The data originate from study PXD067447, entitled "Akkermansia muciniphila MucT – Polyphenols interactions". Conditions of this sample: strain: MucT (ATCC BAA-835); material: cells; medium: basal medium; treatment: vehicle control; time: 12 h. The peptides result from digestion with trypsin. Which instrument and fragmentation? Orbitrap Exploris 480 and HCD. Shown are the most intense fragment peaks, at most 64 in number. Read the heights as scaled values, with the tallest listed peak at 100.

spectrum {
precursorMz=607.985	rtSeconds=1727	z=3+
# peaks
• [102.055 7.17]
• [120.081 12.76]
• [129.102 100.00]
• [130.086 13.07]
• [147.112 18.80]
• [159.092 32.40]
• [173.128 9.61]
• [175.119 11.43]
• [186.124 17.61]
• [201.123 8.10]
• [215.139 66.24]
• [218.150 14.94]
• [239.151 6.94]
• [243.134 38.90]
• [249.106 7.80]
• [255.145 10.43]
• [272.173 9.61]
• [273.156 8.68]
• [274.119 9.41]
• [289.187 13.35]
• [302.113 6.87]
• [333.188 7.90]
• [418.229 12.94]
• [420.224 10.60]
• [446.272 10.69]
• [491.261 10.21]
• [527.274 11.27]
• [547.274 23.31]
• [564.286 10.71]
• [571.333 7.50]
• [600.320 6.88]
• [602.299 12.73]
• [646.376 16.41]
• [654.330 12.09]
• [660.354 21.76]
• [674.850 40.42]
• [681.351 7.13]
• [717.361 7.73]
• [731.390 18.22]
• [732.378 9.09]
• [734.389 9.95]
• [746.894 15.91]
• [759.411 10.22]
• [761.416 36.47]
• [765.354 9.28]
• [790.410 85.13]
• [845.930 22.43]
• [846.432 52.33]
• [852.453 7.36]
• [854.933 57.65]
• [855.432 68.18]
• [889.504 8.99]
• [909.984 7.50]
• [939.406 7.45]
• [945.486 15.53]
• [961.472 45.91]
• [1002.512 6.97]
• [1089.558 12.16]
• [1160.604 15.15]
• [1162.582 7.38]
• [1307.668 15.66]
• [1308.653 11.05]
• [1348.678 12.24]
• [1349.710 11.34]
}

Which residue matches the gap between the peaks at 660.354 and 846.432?
The gap equals 186.078 and corresponds to tryptophan (W), which has a residue mass of 186.079.

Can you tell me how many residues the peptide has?
A total of 16 residues.

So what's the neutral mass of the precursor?
1820.933 Da. Working: subtract the proton mass 1.00728 from the m/z, then multiply by 3.

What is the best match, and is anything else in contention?
1) IESGKFAKDWLEEAAK [high, 99%]

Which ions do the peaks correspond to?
[(129.10, "y1-H2O"), (790.41, "y14^2+"), (855.43, "y15^2+ M+1"), (215.14, "a2"), (854.93, "y15^2+"), (846.43, "y7"), (961.47, "y8"), (243.13, "b2"), (159.09, "immonium W"), (547.27, "y5"), (845.93, "y15-H2O^2+"), (660.35, "y6"), (147.11, "y1"), (186.12, "GK internal"), (746.89, "y13^2+"), (1307.67, "y11"), (1160.60, "y10"), (218.15, "y2"), (289.19, "y3"), (130.09, "y1-NH3"), (418.23, "y4"), (120.08, "immonium F"), (602.30, "precursor-NH3^3+"), (1089.56, "y9"), (654.33, "y11^2+"), (527.27, "y14^3+"), (420.22, "SGKF internal"), (255.15, "SGK-H2O internal"), (274.12, "DW-CO internal"), (273.16, "SGK internal"), (201.12, "y2-NH3"), (1162.58, "b10"), (102.06, "immonium E"), (302.11, "DW internal")]